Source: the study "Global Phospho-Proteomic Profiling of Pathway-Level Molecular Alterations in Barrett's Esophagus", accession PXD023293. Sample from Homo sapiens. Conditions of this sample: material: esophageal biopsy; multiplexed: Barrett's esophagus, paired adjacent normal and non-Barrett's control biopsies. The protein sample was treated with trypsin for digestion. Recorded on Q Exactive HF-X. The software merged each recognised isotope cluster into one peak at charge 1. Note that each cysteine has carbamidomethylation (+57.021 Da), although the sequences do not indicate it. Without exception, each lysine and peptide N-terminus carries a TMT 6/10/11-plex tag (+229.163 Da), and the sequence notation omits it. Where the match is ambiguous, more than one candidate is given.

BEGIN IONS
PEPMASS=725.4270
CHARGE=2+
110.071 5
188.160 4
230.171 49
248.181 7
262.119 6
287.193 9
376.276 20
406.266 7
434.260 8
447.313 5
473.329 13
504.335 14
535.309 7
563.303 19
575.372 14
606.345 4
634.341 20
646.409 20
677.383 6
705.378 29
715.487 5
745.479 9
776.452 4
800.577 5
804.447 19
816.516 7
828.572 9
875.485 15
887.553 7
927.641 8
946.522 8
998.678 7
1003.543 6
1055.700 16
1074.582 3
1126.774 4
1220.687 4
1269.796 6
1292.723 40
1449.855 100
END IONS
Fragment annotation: 376.28: y1 | 447.31: y2 | 504.34: y3 | 575.37: y4 | 646.41: y5 | 745.48: y6 | 816.52: y7 | 887.55: y8 | 287.19: b1 | 434.26: b2 | 563.30: b3 | 634.34: b4 | 705.38: b5 | 804.45: b6 | 875.49: b7 | 946.52: b8 | 1003.54: b9 | 1074.58: b10 | 406.27: a2 | 535.31: a3 | 606.35: a4 | 677.38: a5 | 776.45: a6 | 1449.86: p | 230.17: intact tag
Peptide matches:
#1 GFEAAVAAGAK	0.99
Theoretical neutral mass: 1448.8393 Da; Precursor mass error: +0.1 ppm; Bonds covered: 10 of 10; Source protein: Hydroxymethylglutaryl-CoA lyase, mitochondrial (HMGCL, P35914); Species: Homo sapiens; Residues whose order the peaks leave open: none